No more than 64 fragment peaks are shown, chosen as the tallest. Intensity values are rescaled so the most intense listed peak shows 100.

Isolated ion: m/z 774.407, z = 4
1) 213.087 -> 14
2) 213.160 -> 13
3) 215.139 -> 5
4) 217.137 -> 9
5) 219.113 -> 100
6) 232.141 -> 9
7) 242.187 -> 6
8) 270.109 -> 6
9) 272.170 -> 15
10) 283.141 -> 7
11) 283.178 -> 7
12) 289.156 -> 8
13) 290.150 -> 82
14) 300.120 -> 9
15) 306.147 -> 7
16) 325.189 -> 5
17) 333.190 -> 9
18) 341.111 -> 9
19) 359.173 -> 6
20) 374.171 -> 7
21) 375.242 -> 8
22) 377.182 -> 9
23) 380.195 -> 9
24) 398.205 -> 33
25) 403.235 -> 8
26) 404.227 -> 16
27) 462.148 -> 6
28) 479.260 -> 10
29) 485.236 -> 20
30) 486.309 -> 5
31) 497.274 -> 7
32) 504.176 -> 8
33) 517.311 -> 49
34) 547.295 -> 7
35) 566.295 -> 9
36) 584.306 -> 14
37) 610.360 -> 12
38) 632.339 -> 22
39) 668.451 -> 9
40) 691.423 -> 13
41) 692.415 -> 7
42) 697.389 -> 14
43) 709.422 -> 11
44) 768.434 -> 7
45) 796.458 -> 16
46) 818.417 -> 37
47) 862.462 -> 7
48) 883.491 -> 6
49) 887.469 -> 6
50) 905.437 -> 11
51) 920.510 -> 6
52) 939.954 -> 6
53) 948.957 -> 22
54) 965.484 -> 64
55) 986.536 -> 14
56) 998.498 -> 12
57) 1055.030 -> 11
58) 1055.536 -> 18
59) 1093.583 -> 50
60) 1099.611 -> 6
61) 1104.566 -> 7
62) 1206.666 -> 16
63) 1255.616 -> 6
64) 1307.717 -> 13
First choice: AFAISPDGKVLVSGSDDQTIKFWDLATGR
P(correct): 99%
Modified residues: none | Formula: C139H216N36O44 | Calculated monoisotopic mass: 3093.5771 Da | Bond coverage: 19 of 28 | Precursor neutral mass: 3093.599 Da | Residues the ladder does not order: A1-F2, S5-K9, G14-D17, G28-R29
Annotated peaks: [(213.087, "internal-PD"), (213.160, "internal-VL"), (215.139, "internal-TI"), (219.113, "b2"), (232.141, "y2"), (242.187, "internal-IK"), (270.109, "internal-PDG"), (290.150, "b3"), (300.120, "internal-SPD"), (333.190, "y3"), (375.242, "a4"), (398.205, "internal-PDGK"), (403.235, "b4"), (404.227, "y4"), (479.260, "y12³⁺"), (497.274, "internal-PDGKV"), (517.311, "y5"), (547.295, "y9²⁺"), (610.360, "internal-PDGKVL"), (632.339, "y6"), (818.417, "y7"), (887.469, "b9"), (905.437, "y16²⁺"), (939.954, "y17-H2O²⁺"), (948.957, "y17²⁺"), (965.484, "y8"), (986.536, "b10"), (998.498, "y18²⁺"), (1055.030, "y19²⁺"), (1055.536, "y19²⁺ 13C"), (1093.583, "y9"), (1099.611, "b11"), (1104.566, "y20²⁺"), (1206.666, "y10"), (1307.717, "y11")]

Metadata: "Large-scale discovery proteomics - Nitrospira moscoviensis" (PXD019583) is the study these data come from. Organism: Nitrospira moscoviensis. Sample conditions: strain: M-1; genome: NZ_CP011801.1; material: cells; medium: NOB mineral salts medium with nitrite; setting: membrane bioreactor, steady state; extract: membrane protein fraction (DDM solubilised). The protease used was trypsin. What were the spectra measured on? Q Exactive.